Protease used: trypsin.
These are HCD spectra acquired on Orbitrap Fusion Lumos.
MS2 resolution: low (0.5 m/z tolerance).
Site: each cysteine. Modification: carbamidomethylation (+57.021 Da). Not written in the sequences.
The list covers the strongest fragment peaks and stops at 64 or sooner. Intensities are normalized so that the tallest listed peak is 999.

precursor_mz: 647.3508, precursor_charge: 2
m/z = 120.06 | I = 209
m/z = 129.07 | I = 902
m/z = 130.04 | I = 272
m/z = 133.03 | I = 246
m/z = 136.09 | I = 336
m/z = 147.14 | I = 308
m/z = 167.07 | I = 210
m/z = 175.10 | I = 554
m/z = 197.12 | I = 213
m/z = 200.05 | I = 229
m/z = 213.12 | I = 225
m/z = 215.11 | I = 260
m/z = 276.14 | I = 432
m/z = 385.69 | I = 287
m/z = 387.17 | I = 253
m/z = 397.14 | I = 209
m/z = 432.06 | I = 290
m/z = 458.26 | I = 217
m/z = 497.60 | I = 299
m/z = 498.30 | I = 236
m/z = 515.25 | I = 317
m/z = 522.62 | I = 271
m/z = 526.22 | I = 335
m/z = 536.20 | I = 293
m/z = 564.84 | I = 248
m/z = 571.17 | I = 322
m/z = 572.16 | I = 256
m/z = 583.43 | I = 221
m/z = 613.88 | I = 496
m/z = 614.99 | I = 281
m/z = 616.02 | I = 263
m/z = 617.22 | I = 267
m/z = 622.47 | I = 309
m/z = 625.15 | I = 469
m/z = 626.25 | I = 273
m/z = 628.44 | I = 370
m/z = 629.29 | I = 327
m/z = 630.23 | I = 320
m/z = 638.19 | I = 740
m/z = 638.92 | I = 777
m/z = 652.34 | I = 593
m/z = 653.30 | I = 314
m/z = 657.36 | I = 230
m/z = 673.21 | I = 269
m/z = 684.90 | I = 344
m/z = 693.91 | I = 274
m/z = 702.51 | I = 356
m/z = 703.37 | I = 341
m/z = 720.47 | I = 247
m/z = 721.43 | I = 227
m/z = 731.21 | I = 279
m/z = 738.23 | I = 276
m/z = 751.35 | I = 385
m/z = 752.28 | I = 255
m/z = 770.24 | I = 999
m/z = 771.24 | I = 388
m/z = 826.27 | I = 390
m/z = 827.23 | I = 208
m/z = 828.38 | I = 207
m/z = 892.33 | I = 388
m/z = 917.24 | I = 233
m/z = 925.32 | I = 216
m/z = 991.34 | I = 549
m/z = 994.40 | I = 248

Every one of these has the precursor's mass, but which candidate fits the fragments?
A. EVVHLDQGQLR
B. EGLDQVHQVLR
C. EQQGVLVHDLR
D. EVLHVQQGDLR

Answer: B

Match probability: 0.99
Identified fragments: 175.10 y1, 387.17 y3, 397.14 b4-18, 515.25 y4, 638.19 p-18(2+), 652.34 y5, 653.30 y5 13C, 751.35 y6, 994.40 y8